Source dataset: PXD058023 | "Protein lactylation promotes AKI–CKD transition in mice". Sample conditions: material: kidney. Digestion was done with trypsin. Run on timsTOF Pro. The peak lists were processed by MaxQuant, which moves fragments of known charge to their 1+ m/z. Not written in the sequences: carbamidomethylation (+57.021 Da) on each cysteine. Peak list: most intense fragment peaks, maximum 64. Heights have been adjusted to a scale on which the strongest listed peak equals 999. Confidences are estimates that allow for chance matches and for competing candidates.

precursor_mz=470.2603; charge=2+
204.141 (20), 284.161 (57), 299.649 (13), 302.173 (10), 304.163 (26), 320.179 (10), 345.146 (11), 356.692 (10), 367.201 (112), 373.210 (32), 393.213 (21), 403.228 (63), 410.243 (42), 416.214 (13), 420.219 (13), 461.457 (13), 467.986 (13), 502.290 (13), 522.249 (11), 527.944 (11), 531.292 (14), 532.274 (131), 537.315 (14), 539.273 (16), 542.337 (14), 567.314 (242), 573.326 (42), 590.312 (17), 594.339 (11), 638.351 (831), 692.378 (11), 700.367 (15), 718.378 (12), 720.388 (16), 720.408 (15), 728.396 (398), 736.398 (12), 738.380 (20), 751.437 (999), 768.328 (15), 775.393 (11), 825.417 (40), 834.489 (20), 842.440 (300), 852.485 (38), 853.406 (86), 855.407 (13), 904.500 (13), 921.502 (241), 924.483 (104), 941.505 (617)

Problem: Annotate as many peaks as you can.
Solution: 284.16 [y4++], 302.17 [b3], 367.20 [y3], 373.21 [b4], 567.31 [y4], 573.33 [b5], 638.35 [y5], 718.38 [b6-H2O], 751.44 [y6], 775.39 [b7-H2O], 852.49 [y7]

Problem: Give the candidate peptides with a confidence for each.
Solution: STLAK(lac)YGK
How sure: fairly high, 90%

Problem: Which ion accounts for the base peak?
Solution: Assignment for m/z 751.437: y6, i.e. the last 6 residues (LAKYGK), charge 1+.

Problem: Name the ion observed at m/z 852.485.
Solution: The annotation at m/z 852.485 is y7, which stands for the last 7 residues (TLAKYGK), charge 1+.

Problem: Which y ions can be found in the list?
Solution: y3, y4, y5, y6 and y7.